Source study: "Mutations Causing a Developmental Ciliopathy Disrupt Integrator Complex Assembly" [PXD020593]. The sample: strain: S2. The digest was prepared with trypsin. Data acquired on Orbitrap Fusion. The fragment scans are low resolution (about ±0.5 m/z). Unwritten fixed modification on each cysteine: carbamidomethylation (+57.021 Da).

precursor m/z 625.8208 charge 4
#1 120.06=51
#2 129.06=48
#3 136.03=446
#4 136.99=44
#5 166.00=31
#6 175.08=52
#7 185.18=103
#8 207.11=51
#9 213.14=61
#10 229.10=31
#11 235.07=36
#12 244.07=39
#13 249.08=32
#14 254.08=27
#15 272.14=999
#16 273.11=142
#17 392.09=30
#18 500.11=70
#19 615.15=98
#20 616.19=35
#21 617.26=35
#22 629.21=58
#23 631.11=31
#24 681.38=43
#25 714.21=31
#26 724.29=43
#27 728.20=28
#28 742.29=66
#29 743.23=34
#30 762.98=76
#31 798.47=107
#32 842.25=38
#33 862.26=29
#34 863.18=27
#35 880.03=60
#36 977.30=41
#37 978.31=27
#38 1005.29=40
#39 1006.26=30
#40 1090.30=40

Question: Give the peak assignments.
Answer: imm. Y = 136.03, y1 = 175.08, a2 = 185.18, b2 = 213.14, y2-H2O = 254.08, y2 = 272.14, y5 = 615.15, y5 isotope = 616.19, b6 = 629.21, y11^2+ = 681.38, b7-H2O = 724.29, y6 = 728.20, b7 = 742.29, b7 isotope = 743.23, y12^2+ = 762.98, y13^2+ = 798.47, y7 = 842.25, y14^2+ = 880.03, y8 = 1005.29, y8 isotope = 1006.26

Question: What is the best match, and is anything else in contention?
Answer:
1. VLGTEELYAYLDKYNIDLDPR - 99%

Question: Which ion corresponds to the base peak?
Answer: The ion at m/z 272.14 is y2, corresponding to the last 2 residues (PR), charge 1+.

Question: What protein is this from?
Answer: Casein kinase II subunit alpha (CkIIalpha, P08181, Drosophila melanogaster), residues 246 to 266.

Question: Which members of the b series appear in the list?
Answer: b2, b6 and b7.

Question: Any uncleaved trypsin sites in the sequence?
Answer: 1 missed: after K13.